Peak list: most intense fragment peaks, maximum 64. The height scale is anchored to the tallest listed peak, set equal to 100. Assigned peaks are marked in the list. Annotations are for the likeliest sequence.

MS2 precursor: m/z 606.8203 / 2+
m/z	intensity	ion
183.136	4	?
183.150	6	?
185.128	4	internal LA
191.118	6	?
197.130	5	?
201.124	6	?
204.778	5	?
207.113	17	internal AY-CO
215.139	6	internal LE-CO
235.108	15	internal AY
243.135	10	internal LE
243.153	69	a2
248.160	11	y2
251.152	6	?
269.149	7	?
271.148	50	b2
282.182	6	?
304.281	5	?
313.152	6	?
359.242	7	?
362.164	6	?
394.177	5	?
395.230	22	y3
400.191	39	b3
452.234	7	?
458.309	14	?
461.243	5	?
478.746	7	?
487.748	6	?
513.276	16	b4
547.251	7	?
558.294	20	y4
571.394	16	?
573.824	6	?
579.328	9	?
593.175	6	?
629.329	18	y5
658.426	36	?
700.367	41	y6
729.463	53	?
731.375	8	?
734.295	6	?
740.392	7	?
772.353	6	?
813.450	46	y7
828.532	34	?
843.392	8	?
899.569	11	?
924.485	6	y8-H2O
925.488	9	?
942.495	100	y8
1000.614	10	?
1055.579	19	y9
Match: [Delta:H(2)C(2)]-MLELAAYFTK
Probability: 85%
Close rivals: another sequence or form, 15%
Calculated monoisotopic mass: 1211.6260 Da; Matched intensity: 59%; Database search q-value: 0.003; Protein's organism: Saccharomyces cerevisiae; Observed mass: 1211.626 Da; Residues whose order the peaks leave open: T9-K10

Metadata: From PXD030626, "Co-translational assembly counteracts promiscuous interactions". Material from Saccharomyces cerevisiae was analysed. Sample details: material: affinity pull-down eluate. Proteolysis was carried out with trypsin. Tandem mass spectra were obtained on Orbitrap Fusion Lumos. Fragment peaks have been charge-reduced to 1+ wherever their charge could be determined.